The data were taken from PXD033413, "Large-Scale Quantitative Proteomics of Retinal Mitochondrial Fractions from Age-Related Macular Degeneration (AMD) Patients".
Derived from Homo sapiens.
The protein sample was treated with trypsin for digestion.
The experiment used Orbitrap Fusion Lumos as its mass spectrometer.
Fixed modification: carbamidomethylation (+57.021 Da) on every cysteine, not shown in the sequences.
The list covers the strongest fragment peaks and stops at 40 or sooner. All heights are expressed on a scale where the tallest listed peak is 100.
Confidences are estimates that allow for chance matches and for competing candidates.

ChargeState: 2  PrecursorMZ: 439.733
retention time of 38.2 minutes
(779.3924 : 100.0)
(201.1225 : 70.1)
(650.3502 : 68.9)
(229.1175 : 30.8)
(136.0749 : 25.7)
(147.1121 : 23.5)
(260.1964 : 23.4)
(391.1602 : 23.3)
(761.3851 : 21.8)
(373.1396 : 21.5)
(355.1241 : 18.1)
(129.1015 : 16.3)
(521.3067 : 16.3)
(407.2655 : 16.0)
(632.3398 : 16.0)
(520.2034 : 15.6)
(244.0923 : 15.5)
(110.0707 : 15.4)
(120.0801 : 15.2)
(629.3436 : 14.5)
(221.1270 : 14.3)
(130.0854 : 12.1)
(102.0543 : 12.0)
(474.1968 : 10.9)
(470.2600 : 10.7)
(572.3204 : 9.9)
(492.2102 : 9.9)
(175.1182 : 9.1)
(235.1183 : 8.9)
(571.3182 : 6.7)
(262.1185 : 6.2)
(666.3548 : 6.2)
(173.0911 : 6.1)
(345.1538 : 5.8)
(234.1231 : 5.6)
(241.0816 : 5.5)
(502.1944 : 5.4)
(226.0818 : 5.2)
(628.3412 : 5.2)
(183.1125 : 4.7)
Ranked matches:
1) VEENFLK - 98%
Elemental formula: C40H63N9O13 | Monoisotopic mass: 877.4545 Da | Explained intensity: 71% | Cleavages seen: 6 of 6 | From protein: PAT complex subunit CCDC47 (CCDC47, Q96A33) | Protein positions: 413-419
Peak assignments: y1 (147.1121); y2 (260.1964); y3 (407.2655); y4 (521.3067); y5 (650.3502); y6 (779.3924); b2 (229.1175); y1-H2O (129.1015); y1-NH3 (130.0854); y5-H2O (632.3398); y6-H2O (761.3851); a2 (201.1225); internal-EN-H2O (226.0818); internal-NF-CO (234.1231); internal-EN (244.0923); internal-NF (262.1185); internal-ENF (391.1602); internal-EENF (520.2034); imm E (102.0543); imm F (120.0801)